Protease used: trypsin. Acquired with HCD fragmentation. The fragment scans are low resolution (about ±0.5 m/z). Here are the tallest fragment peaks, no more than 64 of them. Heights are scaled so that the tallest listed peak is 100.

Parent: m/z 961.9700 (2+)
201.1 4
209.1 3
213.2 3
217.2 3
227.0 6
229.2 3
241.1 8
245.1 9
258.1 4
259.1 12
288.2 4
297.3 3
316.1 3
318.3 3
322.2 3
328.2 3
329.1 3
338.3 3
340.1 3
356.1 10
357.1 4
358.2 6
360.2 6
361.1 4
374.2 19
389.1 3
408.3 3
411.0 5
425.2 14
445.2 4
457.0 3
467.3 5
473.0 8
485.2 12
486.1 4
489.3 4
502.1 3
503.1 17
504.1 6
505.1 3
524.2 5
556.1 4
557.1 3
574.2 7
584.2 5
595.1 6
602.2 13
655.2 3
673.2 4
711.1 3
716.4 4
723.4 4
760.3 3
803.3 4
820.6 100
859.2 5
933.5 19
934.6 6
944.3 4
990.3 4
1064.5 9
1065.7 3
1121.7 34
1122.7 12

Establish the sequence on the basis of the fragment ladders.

The 2+ precursor ion, m/z 961.9700, has neutral mass 1921.925 Da.

y ladder, starting at 19.018 for water plus a proton, read from the C-terminus:
y2 288.2: +269.2 = a gap, perhaps L/I + R
y3 425.2: +137.0 = H
y4 524.2: +99.0 = V
y6 723.4: +199.2 = a gap, perhaps A + K/Q
y7 820.6: +97.2 = P
y8 933.5: +112.9 = L/I
y9 1064.5: +131.0 = M
y10 1121.7: +57.2 = G
Step from the last y ion to MH+: 801.2 = an unassigned stretch

b-ion ladder, read starting at the N-terminus, from a single proton (1.007):
b2 245.1: +244.1 = a gap, perhaps D + E, or F + P, or L/I + M, or M(+15.99) + P
b3 374.2: +129.1 = E
b4 503.1: +128.9 = E
b5 602.2: +99.1 = V
b6 673.2: +71.0 = A
b ion 859.2: +186.0 = a gap, perhaps W, or A + D, or E + G, or S + V
b ion 990.3: +131.1 = M

Given the precursor mass, the b ion at 673.2 and the y ion at 1121.7 break bonds that are 129.0 apart: E

The steps fix {244.1}EEVAEGMLP{199.2}VH{269.2}, where a mass stands for residues that they leave open. L is written for L/I.

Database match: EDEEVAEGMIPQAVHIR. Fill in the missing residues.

ED accounts for the 244.1 gap (calc. 244.070).
QA accounts for the 199.2 gap (calc. 199.096).
IR accounts for the 269.2 gap (calc. 269.185).
The peptide's calculated mass is 1921.920 Da.

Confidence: 99%
Assigned peaks: [(217.2, "a2+"), (227.0, "b2-H2O+"), (245.1, "b2+"), (288.2, "y2+"), (356.1, "b3-H2O+"), (374.2, "b3+"), (408.3, "y3-NH3+"), (425.2, "y3+"), (485.2, "b4-H2O+"), (486.1, "b4-H2O+ isotope"), (503.1, "b4+"), (504.1, "b4+ isotope"), (524.2, "y4+"), (574.2, "a5+"), (584.2, "b5-H2O+"), (602.2, "b5+"), (655.2, "b6-H2O+"), (673.2, "b6+"), (723.4, "y6+"), (803.3, "y7-NH3+"), (820.6, "y7+"), (859.2, "b8+"), (933.5, "y8+"), (934.6, "y8+ isotope"), (990.3, "b9+"), (1064.5, "y9+"), (1065.7, "y9+ isotope"), (1121.7, "y10+"), (1122.7, "y10+ isotope")]